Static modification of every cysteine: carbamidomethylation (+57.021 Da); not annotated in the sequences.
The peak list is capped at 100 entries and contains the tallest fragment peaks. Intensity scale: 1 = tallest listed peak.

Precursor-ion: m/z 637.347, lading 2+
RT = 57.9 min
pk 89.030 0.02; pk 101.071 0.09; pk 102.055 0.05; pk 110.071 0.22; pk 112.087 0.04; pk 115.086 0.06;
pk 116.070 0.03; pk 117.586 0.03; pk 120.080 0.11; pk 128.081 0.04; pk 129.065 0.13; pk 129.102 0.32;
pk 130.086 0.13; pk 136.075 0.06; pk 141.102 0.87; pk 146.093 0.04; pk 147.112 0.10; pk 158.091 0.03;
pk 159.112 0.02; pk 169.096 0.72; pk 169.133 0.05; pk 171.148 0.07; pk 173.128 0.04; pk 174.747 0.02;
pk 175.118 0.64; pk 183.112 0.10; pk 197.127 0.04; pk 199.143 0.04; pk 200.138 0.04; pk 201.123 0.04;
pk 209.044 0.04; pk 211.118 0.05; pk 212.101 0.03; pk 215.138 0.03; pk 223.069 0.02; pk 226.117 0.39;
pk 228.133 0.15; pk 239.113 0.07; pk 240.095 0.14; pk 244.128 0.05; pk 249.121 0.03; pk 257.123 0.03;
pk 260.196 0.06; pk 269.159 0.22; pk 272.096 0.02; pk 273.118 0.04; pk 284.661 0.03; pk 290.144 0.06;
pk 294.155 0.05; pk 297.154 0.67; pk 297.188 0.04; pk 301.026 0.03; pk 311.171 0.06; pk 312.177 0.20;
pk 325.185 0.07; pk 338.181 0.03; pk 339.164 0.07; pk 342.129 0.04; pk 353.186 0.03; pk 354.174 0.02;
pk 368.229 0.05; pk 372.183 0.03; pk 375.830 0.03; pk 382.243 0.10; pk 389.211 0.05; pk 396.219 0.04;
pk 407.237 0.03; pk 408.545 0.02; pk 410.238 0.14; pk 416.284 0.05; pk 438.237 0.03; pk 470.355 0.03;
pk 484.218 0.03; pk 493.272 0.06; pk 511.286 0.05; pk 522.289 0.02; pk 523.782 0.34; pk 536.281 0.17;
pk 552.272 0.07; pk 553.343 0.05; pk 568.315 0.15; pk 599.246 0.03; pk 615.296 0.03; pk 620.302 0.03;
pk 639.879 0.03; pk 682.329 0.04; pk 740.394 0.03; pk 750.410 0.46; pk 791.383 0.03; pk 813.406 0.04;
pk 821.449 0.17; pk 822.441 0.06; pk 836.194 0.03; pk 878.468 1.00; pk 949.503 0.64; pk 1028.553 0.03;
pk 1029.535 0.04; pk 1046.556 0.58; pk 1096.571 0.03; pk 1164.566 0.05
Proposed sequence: AGVPAGAITFVDR
Confidence: confident, 99%
Elemental formula: C57H92N16O17
Bonds covered: 10 of 12
Protein: Gamma-glutamyl phosphate reductase (proA, A0A0K2GFW8)
Location: 190-202
Protein's organism: Nitrospira moscoviensis
Precursor neutral mass: 1272.679 Da
Interpreted peaks: 101.071 -> a2 | 112.087 -> Imm-R-NH3 | 120.080 -> Imm-F | 129.065 -> b2 | 141.102 -> int. PA-CO | 158.091 -> y1-NH3 | 169.096 -> int. PA | 169.133 -> int. VP-CO | 175.118 -> y1 | 197.127 -> int. VP | 200.138 -> a3 | 215.138 -> int. IT | 226.117 -> int. PAG | 228.133 -> b3 | 249.121 -> int. TF | 273.118 -> y2-NH3 | 290.144 -> y2 | 297.154 -> int. PAGA | 297.188 -> a4 | 325.185 -> b4 | 368.229 -> a5 | 372.183 -> y3-NH3 | 389.211 -> y3 | 396.219 -> b5 | 410.238 -> int. PAGAI | 511.286 -> int. PAGAIT | 523.782 -> y10++ | 536.281 -> y4 | 620.302 -> y5-NH3 | 750.410 -> y6 | 821.449 -> y7 | 878.468 -> y8 | 949.503 -> y9 | 1028.553 -> y10-H2O | 1029.535 -> y10-NH3 | 1046.556 -> y10

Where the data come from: Sample: Nitrospira moscoviensis. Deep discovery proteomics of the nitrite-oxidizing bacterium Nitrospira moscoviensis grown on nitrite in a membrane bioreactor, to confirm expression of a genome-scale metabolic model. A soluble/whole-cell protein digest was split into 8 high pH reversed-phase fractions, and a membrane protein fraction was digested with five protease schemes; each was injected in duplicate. Sample details: run type: fraction series; strain: M-1; genome: NZ_CP011801.1; material: cells; medium: NOB mineral salts medium with nitrite; setting: membrane bioreactor, steady state; extract: soluble protein fraction, high pH reversed-phase fractionated; fraction: high pH fraction 5. Cleaved with trypsin. Measurements were performed with Q Exactive as the instrument.